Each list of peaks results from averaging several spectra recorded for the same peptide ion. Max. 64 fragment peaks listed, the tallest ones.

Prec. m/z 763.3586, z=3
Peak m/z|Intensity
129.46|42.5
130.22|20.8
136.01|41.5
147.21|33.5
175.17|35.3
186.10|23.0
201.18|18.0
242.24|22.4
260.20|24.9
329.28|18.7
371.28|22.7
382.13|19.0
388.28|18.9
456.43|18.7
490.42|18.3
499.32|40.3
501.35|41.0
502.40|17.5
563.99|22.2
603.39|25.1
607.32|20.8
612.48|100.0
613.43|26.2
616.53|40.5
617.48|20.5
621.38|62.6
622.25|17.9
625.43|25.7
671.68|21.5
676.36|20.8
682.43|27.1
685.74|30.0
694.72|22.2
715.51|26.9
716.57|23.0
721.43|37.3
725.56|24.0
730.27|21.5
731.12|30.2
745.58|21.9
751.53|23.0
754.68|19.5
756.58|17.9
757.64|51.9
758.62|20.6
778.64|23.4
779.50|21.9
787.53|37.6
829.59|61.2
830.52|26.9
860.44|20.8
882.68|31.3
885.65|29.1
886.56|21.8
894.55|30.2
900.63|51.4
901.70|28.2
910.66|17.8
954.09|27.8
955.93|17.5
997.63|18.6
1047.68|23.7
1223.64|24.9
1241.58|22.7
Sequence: EDHSRPGMSEDFANVDLQLK (99%)
Modifications: none
Calculated monoisotopic mass: 2287.0539 Da
Backbone bonds with an ion: 15 of 19
Order not shown by the fragments: E1-D2, P6-S9
Labelled peaks: y1 147.21; y2-18 242.24; y2 260.20; y3-17 371.28; b3 382.13; y3 388.28; b9^2 499.32; y4 501.35; y4 isotope 502.40; b10^2 563.99; b5-18 607.32; b11-18^2 612.48; y5 616.53; y5 isotope 617.48; b11^2 621.38; b5 625.43; y18^3 682.43; b12^2 694.72; y6 715.51; b13-18^2 721.43; b13^2 730.27; precursor-18^3 757.64; b14-18^2 778.64; b14^2 787.53; y7 829.59; y7 isotope 830.52; b16-18^2 885.65; b16^2 894.55; y8 900.63; y8 isotope 901.70; y16^2 910.66; y17^2 954.09; b9 997.63; y9 1047.68; b11 1241.58

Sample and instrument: Sample source (organism): Zea mays. Fragmentation method: HCD. Fragments were measured at unit resolution, so match them within 0.5 m/z.